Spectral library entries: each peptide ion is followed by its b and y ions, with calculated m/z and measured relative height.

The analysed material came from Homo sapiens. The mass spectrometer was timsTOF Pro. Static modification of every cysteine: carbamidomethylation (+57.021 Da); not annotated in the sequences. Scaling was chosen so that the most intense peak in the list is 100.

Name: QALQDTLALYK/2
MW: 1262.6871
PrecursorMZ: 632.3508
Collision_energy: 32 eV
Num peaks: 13
200.103 56 b2
310.176 43 y2
313.187 76 b3
423.260 39 y3
494.297 22 y4
556.273 33 b5
607.381 100 y5
708.429 35 y6
823.456 63 y7
841.441 19 b8
951.515 17 y8
1064.599 22 y9
1135.636 8 y10

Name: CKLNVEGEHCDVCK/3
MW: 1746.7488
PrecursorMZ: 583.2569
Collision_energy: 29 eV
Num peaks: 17
289.133 100 b2
307.143 48 y2
402.217 10 b3
406.212 49 y3
409.668 87 y6²⁺
502.700 20 y8²⁺
521.239 23 y4
534.251 23 b9²⁺
616.755 58 y10²⁺
671.779 66 b11²⁺
673.777 30 y11²⁺
681.269 9 y5
721.314 32 b12²⁺
730.319 24 y12²⁺
818.328 29 y6
1004.392 19 y8
1133.435 21 y9

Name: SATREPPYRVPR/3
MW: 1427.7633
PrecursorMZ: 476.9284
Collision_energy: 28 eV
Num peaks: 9
272.172 78 y2
371.240 51 y3
416.225 70 b4
442.759 100 y7²⁺
507.280 40 y8²⁺
529.773 67 b9²⁺
545.268 93 b5
627.833 43 b11²⁺
642.321 67 b6

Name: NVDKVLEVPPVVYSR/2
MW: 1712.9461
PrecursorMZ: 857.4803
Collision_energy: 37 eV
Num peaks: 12
556.309 61 b5
669.393 55 b6
720.404 30 y6
798.436 12 b7
817.457 100 y7
897.504 99 b8
916.525 97 y8
1045.568 23 y9
1158.652 38 y10
1190.678 29 b11
1257.720 26 y11
1500.842 66 y13

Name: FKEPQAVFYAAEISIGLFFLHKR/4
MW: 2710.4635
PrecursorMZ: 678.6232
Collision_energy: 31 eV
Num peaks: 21
303.214 100 y2
351.184 58 b6²⁺
509.303 36 y8²⁺
553.357 46 y4
555.785 47 b9²⁺
591.303 27 b10²⁺
609.361 9 y10²⁺
630.325 29 b5
665.903 54 y11²⁺
701.362 24 b6
730.425 51 y12²⁺
765.943 55 y13²⁺
800.430 37 b7
801.462 46 y14²⁺
947.499 10 b8
956.528 54 y16²⁺
960.578 14 y7
1017.599 18 y8
1130.683 7 y9
1217.715 14 y10
1381.679 7 b12

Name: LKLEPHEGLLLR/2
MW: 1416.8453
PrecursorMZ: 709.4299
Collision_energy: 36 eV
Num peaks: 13
242.186 100 b2
355.270 60 b3
484.313 76 b4
571.393 17 y5
700.435 45 y6
718.425 10 b6
837.494 27 y7
847.467 35 b7
934.547 90 y8
1017.573 40 b9
1063.589 30 y9
1176.674 45 y10
1243.741 31 b11

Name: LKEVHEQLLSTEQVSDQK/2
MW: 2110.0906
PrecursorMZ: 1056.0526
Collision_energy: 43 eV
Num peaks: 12
275.171 47 y2
477.230 36 y4
607.356 19 b5
704.357 34 y6
736.399 64 b6
864.457 100 b7
934.448 40 y8
977.541 49 b8
1021.480 79 y9
1375.706 98 y12
1407.748 21 b12
1641.808 66 y14

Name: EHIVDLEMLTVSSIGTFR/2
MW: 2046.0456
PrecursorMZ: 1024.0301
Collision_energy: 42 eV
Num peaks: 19
267.109 44 b2
380.193 75 b3
423.235 34 y3
479.261 58 b4
480.257 58 y4
593.341 86 y5
594.288 73 b5
680.373 62 y6
707.372 86 b6
767.405 49 y7
836.415 37 b7
866.473 17 y8
967.455 100 b8
967.521 94 y9
1080.539 65 b9
1080.605 27 y10
1181.587 45 b10
1211.645 41 y11
1340.688 34 y12

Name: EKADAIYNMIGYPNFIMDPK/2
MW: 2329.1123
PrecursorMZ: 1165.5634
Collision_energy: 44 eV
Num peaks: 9
244.166 16 y2
329.182 74 b3
905.436 100 b8
961.481 18 y8
1036.477 53 b9
1181.566 61 y10
1294.650 18 y11
1369.646 18 b12
1539.733 63 y13

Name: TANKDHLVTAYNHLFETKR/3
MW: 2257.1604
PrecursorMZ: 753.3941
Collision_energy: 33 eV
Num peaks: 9
465.761 19 y7²⁺
530.257 24 b5
680.373 100 y5
690.357 51 y11²⁺
864.963 65 y14²⁺
879.468 10 b8
927.960 66 b16²⁺
1042.532 69 b18²⁺
1328.659 47 b12

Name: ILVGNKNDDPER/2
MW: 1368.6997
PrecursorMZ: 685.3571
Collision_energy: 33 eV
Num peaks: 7
401.214 97 y3
631.268 47 y5
745.311 95 y6
854.473 74 b8
987.449 63 y8
1044.470 68 y9
1143.539 100 y10